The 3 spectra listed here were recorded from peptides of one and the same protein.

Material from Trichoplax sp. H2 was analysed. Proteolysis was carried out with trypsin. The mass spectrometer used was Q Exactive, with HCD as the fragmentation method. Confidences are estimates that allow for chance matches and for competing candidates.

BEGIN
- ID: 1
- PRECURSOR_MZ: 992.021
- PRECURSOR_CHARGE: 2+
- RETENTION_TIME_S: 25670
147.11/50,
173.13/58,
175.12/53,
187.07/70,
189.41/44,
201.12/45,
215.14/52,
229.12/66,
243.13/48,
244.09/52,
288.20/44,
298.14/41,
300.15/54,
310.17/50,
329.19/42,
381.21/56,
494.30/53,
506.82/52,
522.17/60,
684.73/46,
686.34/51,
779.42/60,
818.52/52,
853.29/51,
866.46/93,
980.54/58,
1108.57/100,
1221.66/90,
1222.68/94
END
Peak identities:
y1 147.11
y2 310.17
y3 381.21
y4 494.30
y7 779.42
y8 866.46
y10 1108.57
y11 1221.66
b2 187.07
b3 300.15
int. IS-CO 173.13
int. IS 201.12
int. EL-CO 215.14
int. LD 229.12
int. EL 243.13
Putative peptide: GELDSFLIEISGDILAYK, almost certain, 99%

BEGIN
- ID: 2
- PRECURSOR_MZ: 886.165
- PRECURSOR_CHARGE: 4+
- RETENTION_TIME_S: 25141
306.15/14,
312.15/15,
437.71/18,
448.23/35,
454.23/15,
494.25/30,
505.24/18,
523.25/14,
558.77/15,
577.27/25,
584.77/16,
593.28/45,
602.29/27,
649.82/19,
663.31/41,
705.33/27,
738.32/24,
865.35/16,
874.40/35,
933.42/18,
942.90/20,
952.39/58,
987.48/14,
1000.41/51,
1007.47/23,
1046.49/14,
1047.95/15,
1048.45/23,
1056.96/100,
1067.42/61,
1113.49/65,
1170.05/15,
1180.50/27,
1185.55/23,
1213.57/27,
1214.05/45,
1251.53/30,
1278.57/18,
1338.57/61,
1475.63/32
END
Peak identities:
y3 448.23
y4 577.27
y5 705.33
y6 865.35
y7 952.39
y8 1067.42
y9 1180.50
y10 1251.53
y11 1338.57
y12 1475.63
y12²⁺ 738.32
y15²⁺ 942.90
y16²⁺ 1000.41
y17²⁺ 1056.96
y18²⁺ 1113.49
y19²⁺ 1170.05
y20²⁺ 1213.57
b3 306.15
b6 663.31
b8 874.40
b8²⁺ 437.71
b9 987.48
b9²⁺ 494.25
b10²⁺ 558.77
b11²⁺ 602.29
y17-H2O²⁺ 1047.95
y17-NH3²⁺ 1048.45
b11-H2O 1185.55
b11-H2O²⁺ 593.28
b12-H2O²⁺ 649.82
int. PNLE 454.23
int. FDKN 505.24
Putative peptide: SAFDKNPNLESLLLDDFFHSAIDSC[Carbamidomethyl]QESWR, almost certain, 99%

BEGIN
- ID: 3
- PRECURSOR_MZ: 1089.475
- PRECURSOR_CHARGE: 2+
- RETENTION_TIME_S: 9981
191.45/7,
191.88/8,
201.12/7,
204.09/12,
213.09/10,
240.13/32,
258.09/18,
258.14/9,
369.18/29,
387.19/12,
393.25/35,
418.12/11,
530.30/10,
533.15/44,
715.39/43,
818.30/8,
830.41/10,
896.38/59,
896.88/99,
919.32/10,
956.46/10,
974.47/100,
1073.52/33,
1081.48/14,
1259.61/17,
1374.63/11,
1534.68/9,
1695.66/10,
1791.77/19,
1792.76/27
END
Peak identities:
y3 393.25
y4 530.30
y7 715.39
y8 830.41
y10 974.47
y11 1073.52
y12 1259.61
y13 1374.63
y14 1534.68
y16 1791.77
y16²⁺ 896.38
b3 258.14
b4 387.19
b8 919.32
y10-H2O 956.46
b3-H2O 240.13
b4-H2O 369.18
int. PC[Carbamidomethyl] 258.09
int. PC[Carbamidomethyl]C[Carbamidomethyl] 418.12
int. PC[Carbamidomethyl]C[Carbamidomethyl]D 533.15
y16²⁺+i 896.88
Putative peptide: VGTEPC[Carbamidomethyl]C[Carbamidomethyl]DWVGSDGAGHFVK, almost certain, 99%

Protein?
6-phosphogluconate dehydrogenase, decarboxylating (TRIADDRAFT_64046, B3S0A8, Trichoplax adhaerens).

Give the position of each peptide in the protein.
VGTEPCCDWVGSDGAGHFVK (168-187), GELDSFLIEISGDILAYK (229-246), SAFDKNPNLESLLLDDFFHSAIDSCQESWR (381-410).

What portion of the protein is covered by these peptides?
68 of 486 amino acid residues (14%).